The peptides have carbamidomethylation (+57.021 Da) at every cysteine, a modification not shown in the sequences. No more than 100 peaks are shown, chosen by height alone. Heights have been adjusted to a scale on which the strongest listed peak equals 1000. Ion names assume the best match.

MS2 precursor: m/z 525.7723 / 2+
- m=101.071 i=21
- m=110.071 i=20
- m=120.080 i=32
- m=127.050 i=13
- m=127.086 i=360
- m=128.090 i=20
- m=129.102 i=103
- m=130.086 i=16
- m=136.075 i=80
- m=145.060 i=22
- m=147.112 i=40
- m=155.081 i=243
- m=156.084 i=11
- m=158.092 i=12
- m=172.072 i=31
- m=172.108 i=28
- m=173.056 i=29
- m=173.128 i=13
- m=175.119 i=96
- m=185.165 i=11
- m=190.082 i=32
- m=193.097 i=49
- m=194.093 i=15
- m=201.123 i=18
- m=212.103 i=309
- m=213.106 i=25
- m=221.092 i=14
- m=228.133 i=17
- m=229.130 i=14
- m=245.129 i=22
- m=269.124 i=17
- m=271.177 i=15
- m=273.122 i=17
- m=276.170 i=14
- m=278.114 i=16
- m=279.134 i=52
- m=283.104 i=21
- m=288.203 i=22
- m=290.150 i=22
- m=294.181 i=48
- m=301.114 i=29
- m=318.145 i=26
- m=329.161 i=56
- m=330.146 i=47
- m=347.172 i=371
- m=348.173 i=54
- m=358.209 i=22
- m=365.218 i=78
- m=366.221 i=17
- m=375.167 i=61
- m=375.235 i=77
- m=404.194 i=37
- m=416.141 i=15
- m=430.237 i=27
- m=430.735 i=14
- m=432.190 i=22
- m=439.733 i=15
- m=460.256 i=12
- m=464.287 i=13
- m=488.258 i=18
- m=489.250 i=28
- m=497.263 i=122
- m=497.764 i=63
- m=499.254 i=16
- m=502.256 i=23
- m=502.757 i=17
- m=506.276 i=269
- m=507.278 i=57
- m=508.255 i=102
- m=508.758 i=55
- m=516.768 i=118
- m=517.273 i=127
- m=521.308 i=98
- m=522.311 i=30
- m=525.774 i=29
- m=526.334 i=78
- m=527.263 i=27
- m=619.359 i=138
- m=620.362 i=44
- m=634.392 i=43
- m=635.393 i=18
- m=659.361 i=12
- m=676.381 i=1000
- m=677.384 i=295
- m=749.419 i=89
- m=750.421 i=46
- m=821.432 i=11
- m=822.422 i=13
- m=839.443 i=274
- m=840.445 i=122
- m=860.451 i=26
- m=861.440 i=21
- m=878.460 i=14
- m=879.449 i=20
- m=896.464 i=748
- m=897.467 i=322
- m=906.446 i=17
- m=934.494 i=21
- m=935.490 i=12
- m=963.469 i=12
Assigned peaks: y1+ +R (175.12), y2+ +I (288.20), y3+ +S (375.24), y4+ +M (506.28), y5+ +I (619.36), y6+ +G (676.38), y7+ +Y (839.44), y8+ +G (896.46), y9++ +P (497.26), b2+ +GP (155.08), b3+ +G (212.10), b4+ +Y (375.17), b5+ +G (432.19), y1-NH3+ (158.09), y2-NH3+ (271.18), y3-NH3+ (358.21), y4-NH3+ (489.25), y7-H2O+ (821.43), y7-NH3+ (822.42), y8-H2O+ (878.46), y8-H2O++ (439.73), b3-H2O+ (194.09), a2+ (127.09), a4+ (347.17), a5+ (404.19), parent-H2O++ (516.77), parent++ (525.77), int. SI-CO (173.13), int. GY-CO (193.10), int. SI (201.12), int. GY (221.09), int. IM (245.13), int. GYG (278.11), int. PGY (318.15), Y immonium (136.08), a2+ isotope (128.09), b2+ isotope (156.08), b3+ isotope (213.11), a4+ isotope (348.17), y9++ isotope (497.76), y4+ isotope (507.28), parent-H2O++ isotope (517.27), y5+ isotope (620.36), y6+ isotope (677.38), y7+ isotope (840.45), y8+ isotope (897.47)
What it could be:
1) GPGYGIMSIR, 99%
Elemental formula: C46H75N13O13S
Calculated mass: 1049.5328 Da
Precursor mass error: -2.6 ppm
Share of listed intensity explained: 77%
Bonds covered: 9 of 9
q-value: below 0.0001
Source protein: 2-oxoisovalerate dehydrogenase subunit alpha, mitochondrial (BCKDHA, P12694)
Location: 288-297
Species: Homo sapiens
Order not shown by the fragments: none

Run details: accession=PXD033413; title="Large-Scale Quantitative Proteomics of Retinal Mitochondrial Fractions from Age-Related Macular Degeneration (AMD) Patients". Species of origin: Homo sapiens. Conditions of this sample: material: retinal pigment epithelium, organelle-enriched fraction; clinical group: early AMD (Minnesota Grading System stage 2). The digestion used trypsin. Instrument: Orbitrap Fusion Lumos.